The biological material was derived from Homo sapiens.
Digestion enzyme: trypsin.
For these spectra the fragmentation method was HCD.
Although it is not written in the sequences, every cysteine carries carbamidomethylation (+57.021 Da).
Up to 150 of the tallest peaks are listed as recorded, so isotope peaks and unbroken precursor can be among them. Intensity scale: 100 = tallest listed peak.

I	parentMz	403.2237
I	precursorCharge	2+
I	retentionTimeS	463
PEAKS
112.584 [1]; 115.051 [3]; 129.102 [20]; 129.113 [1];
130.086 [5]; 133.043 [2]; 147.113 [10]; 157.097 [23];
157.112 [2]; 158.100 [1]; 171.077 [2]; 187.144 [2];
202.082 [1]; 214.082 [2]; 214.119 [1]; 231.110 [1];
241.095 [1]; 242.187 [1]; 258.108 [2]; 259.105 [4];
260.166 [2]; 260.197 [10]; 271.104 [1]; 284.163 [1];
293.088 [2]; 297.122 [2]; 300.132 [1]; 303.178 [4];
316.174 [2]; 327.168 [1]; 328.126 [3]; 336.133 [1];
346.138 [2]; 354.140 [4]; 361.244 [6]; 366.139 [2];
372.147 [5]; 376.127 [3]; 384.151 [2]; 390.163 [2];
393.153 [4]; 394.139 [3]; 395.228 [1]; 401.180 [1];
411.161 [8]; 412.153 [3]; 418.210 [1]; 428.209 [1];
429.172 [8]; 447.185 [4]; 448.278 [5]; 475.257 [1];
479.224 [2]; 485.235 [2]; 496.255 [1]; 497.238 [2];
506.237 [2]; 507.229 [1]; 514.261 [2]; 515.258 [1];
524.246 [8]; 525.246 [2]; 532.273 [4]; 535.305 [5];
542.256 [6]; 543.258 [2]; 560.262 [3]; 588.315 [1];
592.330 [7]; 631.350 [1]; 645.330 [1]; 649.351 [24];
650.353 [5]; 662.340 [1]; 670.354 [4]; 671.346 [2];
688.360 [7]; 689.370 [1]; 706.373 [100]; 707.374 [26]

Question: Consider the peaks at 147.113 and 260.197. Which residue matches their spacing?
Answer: Observed difference: 113.084. Matching residue: leucine or isoleucine (L/I). Residue mass: 113.084.

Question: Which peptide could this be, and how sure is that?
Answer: VGGGSSTIK - high

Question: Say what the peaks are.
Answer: y1 +K at 147.113, y2 +I at 260.197, y3 +T at 361.244, y4 +S at 448.278, y5 +S at 535.305, y6 +G at 592.330, y7 +G at 649.351, y8 +G at 706.373, b2 +VG at 157.097, b3 +G at 214.119, y1-NH3 at 130.086, y2-H2O at 242.187, y7-H2O++ at 316.174, y8-H2O at 688.360, a2 at 129.102, internal-GG at 115.051, internal-GGS at 202.082, internal-GGGS at 259.105, b2 iso1 at 158.100, y7 iso1 at 650.353, y8 iso1 at 707.374

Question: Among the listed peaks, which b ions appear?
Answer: b2 and b3.

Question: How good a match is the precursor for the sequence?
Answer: The error is -1.6 ppm relative to the theoretical m/z of 403.2243.

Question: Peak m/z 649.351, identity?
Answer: It is y7 at m/z 649.351: the last 7 residues (GGSSTIK), charge 1+.

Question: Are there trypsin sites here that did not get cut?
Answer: Count: 0.